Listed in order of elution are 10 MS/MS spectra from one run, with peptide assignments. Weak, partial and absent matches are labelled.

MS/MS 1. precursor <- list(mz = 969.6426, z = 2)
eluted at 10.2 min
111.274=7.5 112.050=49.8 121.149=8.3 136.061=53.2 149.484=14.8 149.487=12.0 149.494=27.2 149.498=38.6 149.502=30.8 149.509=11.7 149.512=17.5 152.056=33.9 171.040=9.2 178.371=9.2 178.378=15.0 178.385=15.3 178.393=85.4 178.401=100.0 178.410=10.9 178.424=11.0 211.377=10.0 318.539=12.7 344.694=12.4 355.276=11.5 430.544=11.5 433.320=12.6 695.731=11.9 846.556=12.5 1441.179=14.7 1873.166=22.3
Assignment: unidentified

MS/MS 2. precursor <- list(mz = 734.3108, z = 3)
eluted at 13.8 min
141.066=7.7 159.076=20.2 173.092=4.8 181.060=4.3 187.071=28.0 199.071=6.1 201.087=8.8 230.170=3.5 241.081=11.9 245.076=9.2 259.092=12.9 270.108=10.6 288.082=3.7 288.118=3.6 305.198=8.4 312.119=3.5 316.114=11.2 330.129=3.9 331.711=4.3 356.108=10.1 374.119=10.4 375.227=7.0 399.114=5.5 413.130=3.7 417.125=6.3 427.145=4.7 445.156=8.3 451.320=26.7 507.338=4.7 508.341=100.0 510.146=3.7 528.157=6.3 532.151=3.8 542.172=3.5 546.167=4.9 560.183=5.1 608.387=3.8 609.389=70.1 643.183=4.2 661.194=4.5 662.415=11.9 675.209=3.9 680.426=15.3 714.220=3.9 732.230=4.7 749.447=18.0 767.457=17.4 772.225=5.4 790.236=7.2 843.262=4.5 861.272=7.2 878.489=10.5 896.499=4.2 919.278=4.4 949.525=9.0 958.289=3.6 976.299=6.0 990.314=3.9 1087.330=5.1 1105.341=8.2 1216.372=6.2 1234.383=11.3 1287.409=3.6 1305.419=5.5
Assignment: unassigned

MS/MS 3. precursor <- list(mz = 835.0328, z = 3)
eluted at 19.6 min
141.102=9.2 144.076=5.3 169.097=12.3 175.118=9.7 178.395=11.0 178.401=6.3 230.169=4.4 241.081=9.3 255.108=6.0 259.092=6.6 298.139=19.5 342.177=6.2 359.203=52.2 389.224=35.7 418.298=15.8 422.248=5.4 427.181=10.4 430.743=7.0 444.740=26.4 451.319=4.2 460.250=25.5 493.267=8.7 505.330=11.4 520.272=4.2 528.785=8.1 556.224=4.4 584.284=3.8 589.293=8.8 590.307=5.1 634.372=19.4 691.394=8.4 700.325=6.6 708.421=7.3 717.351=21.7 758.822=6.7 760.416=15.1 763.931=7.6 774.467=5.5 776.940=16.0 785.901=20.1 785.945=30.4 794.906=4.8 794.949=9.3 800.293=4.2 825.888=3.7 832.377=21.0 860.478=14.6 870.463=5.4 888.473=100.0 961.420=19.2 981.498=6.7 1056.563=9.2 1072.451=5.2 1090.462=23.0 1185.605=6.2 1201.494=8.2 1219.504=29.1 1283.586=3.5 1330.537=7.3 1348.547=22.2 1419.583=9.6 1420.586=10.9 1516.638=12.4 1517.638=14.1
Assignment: unidentified

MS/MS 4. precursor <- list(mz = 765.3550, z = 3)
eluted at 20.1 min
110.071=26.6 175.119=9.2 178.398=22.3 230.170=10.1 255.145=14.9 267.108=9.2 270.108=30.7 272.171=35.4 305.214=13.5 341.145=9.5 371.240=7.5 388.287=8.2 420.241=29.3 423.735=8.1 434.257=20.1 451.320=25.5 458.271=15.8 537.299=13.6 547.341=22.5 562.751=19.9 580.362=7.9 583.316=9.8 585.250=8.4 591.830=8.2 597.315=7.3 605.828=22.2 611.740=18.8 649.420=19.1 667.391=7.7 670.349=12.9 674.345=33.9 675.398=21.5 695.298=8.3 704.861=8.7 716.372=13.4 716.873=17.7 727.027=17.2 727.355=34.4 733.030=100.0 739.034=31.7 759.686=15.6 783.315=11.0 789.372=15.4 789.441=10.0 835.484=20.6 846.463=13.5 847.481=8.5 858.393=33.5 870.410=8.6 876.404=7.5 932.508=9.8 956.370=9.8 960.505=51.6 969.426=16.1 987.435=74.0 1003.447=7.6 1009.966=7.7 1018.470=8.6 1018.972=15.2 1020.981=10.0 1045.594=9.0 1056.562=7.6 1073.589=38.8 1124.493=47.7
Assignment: not identified

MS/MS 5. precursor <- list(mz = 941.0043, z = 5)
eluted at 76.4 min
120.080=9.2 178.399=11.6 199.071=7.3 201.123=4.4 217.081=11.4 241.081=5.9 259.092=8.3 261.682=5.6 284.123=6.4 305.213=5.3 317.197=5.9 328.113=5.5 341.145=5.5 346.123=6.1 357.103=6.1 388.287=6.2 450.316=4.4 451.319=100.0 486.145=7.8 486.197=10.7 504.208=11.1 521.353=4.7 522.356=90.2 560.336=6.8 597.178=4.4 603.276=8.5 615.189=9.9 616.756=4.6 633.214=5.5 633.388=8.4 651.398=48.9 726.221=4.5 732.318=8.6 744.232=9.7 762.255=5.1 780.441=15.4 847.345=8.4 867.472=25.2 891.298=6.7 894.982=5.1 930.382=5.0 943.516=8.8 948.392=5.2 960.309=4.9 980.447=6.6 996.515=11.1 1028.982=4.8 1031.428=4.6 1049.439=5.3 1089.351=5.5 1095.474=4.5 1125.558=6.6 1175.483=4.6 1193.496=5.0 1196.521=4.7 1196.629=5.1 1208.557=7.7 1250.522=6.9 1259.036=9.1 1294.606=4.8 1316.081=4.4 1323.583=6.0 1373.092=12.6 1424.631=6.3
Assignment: none found

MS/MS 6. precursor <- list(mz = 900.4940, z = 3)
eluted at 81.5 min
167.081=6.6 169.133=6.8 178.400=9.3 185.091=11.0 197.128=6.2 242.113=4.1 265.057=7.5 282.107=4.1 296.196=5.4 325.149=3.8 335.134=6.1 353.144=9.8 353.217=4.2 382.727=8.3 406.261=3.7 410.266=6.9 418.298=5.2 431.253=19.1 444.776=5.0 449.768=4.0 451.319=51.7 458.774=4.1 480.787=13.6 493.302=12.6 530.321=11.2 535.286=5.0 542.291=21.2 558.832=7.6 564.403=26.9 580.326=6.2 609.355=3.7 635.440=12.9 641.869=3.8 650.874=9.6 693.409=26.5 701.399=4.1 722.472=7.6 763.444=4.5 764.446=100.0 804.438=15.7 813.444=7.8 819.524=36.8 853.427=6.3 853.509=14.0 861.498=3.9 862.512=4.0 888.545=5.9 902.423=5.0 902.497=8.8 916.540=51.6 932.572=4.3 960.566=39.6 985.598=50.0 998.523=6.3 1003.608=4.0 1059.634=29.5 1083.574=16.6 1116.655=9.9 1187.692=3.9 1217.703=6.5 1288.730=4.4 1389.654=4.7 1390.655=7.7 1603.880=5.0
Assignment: none found

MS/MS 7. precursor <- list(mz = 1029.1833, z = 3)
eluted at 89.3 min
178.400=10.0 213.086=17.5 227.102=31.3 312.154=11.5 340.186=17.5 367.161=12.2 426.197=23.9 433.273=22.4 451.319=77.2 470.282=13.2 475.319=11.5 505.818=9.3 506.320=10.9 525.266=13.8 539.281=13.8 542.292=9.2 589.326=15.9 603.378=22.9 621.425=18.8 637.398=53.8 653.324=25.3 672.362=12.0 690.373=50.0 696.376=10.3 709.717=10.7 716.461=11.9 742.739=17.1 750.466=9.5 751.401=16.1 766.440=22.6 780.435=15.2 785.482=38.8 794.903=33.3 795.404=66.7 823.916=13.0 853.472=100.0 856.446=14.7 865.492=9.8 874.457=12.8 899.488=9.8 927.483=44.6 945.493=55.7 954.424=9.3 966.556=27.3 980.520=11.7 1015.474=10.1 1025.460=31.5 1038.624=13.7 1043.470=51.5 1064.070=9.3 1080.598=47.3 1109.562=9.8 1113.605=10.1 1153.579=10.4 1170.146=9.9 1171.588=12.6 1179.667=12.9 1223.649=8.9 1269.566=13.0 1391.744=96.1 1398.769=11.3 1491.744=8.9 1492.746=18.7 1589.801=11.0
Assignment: no confident match

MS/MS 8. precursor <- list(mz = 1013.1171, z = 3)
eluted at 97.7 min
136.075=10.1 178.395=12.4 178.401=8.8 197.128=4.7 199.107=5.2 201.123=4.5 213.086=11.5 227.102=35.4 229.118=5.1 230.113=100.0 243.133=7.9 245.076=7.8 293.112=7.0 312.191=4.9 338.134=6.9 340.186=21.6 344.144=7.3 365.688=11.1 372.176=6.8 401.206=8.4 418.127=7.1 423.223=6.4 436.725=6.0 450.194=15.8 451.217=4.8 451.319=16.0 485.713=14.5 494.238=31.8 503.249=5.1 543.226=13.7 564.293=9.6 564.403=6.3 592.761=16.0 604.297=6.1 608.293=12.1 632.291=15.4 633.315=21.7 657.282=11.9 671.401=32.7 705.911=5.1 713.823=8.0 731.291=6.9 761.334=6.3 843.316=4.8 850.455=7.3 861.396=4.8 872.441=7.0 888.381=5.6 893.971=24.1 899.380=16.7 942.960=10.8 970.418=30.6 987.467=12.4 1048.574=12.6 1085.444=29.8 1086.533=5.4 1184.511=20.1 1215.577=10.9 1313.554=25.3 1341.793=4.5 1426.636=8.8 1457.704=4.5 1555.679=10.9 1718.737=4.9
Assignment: unknown

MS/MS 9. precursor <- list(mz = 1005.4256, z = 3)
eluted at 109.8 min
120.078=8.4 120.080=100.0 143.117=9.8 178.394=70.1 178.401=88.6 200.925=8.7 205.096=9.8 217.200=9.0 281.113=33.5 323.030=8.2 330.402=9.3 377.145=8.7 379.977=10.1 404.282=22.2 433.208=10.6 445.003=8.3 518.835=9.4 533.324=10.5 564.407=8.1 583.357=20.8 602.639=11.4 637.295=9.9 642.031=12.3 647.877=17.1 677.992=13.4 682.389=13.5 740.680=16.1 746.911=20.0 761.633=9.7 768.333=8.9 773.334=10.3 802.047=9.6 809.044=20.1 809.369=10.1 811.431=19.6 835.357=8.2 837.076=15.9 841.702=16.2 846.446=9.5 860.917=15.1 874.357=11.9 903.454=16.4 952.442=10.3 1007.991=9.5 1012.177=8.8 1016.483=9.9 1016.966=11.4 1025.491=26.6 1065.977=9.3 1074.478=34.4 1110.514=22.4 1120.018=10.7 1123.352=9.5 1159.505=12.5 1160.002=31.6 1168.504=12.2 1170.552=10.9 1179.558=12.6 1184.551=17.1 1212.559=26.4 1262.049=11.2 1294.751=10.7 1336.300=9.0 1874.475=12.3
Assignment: not identified

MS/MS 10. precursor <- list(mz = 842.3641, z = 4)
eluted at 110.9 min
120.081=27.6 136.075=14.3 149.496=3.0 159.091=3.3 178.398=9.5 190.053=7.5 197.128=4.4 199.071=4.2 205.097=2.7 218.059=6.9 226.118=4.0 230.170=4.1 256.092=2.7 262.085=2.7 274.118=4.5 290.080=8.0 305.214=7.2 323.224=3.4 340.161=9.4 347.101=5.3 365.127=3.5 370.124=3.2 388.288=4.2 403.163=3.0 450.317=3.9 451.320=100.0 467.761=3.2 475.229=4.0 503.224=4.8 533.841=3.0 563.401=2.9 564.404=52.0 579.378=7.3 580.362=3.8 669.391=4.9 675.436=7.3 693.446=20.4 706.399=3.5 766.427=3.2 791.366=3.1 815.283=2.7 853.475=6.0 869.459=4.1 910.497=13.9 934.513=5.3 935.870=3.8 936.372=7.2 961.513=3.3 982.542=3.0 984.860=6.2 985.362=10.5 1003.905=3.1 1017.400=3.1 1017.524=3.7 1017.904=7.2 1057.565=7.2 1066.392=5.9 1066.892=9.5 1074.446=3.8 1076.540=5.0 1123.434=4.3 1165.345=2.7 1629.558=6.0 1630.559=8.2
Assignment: no reliable match

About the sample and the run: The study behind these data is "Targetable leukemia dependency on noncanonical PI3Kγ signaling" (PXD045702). The sample was obtained from Homo sapiens. Sample details: extract: phosphopeptide enrichment (Fe-NTA). Enzyme: trypsin. Recorded with HCD fragmentation (instrument: Orbitrap Fusion Lumos).